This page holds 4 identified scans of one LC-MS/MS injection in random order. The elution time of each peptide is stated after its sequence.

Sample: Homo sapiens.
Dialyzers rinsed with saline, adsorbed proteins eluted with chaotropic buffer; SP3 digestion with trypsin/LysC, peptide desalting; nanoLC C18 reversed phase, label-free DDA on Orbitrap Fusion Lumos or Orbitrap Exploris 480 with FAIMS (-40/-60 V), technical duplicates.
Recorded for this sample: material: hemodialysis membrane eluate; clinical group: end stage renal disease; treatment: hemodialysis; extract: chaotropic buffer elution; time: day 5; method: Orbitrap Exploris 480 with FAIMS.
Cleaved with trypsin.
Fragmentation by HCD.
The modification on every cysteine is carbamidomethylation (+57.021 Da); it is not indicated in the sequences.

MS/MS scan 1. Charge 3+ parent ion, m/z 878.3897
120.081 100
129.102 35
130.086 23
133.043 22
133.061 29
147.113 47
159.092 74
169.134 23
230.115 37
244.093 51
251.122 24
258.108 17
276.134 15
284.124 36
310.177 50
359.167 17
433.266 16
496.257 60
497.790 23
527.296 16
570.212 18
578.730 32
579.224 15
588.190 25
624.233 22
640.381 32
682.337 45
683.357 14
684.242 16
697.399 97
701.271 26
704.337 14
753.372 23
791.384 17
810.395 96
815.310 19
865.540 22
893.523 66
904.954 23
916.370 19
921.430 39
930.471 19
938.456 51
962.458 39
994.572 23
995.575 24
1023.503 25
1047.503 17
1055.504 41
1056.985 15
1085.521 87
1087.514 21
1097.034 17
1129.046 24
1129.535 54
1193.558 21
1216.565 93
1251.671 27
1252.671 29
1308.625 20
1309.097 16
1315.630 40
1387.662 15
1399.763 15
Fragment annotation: y1 = 147.113 | y2 = 310.177 | y3 = 496.257 | y4 = 682.337 | y5 = 753.372 | y6 = 810.395 | y7 = 938.456 | y8 = 1085.521 | y9 = 1216.565 | y10 = 1315.630 | b2 = 244.093 | b5 = 588.190 | b6 = 701.271 | b7 = 815.310 | b8 = 916.370 | y1-H2O = 129.102 | y1-NH3 = 130.086 | y7-NH3 = 921.430 | b6-NH3 = 684.242 | internal FQ = 276.134 | F immonium = 120.081 | C(cam) immonium = 133.043 | W immonium = 159.092
Call: DQDNDLNTGNCAVMFQGAWWYK, 0.90
Eluted at 93.1 min

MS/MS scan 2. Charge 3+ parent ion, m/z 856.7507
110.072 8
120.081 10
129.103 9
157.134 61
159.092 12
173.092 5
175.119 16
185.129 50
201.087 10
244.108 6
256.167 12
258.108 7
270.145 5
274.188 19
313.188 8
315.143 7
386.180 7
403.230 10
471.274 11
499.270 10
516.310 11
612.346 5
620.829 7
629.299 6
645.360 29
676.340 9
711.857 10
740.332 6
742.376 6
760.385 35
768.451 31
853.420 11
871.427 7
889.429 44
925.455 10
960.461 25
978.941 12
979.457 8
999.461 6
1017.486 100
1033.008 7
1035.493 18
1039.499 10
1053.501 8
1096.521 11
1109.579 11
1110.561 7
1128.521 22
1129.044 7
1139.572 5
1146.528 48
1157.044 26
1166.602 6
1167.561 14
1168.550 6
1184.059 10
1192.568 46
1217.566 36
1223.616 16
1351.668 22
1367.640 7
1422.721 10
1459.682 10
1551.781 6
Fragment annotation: y1 = 175.119 | y2 = 274.188 | y3 = 403.230 | y4 = 516.310 | y5 = 645.360 | y6 = 760.385 | y7 = 889.429 | y8 = 960.461 | y9 = 1017.486 | y10 = 1146.528 | y11 = 1217.566 | y14 = 1459.682 | y18²⁺ = 978.941 | y19²⁺ = 1035.493 | y20²⁺ = 1128.521 | y21²⁺ = 1157.044 | y22²⁺ = 1192.568 | b2 = 185.129 | b3 = 256.167 | b4 = 313.188 | b5 = 499.270 | b6 = 612.346 | b7 = 768.451 | b10 = 1109.579 | b11 = 1166.602 | b12 = 1223.616 | b13 = 1351.668 | b13²⁺ = 676.340 | b14 = 1422.721 | b14²⁺ = 711.857 | b15 = 1551.781 | y6-H2O = 742.376 | y7-H2O = 871.427 | y9-H2O = 999.461 | y22-NH3²⁺ = 1184.059 | a2 = 157.134 | a5 = 471.274 | internal AE-CO = 173.092 | internal AE = 201.087 | internal GW = 244.108 | internal AEG = 258.108 | internal AGW = 315.143 | W immonium = 159.092
Call: ALAGWLRPEDGGQAEGAEDELEVR, 0.99
Eluted at 71.1 min

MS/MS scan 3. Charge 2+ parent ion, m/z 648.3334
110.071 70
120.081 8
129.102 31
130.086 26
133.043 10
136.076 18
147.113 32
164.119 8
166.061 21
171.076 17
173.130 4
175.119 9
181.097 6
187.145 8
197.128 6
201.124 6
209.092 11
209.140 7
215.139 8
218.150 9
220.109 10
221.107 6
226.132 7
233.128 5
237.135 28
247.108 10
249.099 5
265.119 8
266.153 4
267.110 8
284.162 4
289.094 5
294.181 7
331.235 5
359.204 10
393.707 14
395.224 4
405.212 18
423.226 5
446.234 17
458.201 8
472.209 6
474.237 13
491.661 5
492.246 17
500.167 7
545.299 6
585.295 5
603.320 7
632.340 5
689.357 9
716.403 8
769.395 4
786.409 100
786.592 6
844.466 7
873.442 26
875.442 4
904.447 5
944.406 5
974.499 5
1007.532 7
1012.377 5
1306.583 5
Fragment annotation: y1 = 175.119 | y3 = 359.204 | y4 = 446.234 | y5 = 545.299 | y6 = 632.340 | y7 = 689.357 | y8 = 786.409 | y8²⁺ = 393.707 | y9 = 873.442 | y10 = 974.499 | b2 = 209.092 | b4 = 423.226 | y8-NH3 = 769.395 | b4-H2O = 405.212 | b5-H2O = 492.246 | a2 = 181.097 | a3 = 294.181 | internal VSP = 284.162
Call: [-17.0265]-QPLTSPGSVSPSR, 0.99
Eluted at 41.7 min

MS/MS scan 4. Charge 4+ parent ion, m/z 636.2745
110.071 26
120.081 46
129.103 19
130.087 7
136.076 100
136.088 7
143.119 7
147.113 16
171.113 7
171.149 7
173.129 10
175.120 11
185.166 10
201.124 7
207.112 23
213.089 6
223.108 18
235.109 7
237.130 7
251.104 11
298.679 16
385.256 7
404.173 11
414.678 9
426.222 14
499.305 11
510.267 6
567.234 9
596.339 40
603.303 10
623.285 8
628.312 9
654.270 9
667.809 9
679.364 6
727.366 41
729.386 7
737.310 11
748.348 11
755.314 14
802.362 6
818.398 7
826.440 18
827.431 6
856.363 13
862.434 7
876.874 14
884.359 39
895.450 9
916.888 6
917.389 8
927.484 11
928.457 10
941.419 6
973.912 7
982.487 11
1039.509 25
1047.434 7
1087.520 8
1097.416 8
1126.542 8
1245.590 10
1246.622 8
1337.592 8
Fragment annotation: y1 = 175.120 | y3 = 426.222 | y6 = 727.366 | y7 = 826.440 | y8 = 927.484 | y9 = 1087.520 | y11 = 1245.590 | y13²⁺ = 748.348 | b3 = 404.173 | b4 = 567.234 | b5 = 654.270 | b6 = 755.314 | b7 = 884.359 | b8 = 1047.434 | b6-H2O = 737.310 | a7 = 856.363 | internal GI-CO = 143.119 | internal GI = 171.113 | internal TV-CO = 173.129 | internal TV = 201.124 | internal YS-CO = 223.108 | internal YS = 251.104 | H immonium = 110.071 | Y immonium = 136.076
Call: RSCYSTEYSYGTCTVMGINHR, 0.90
Eluted at 47.4 min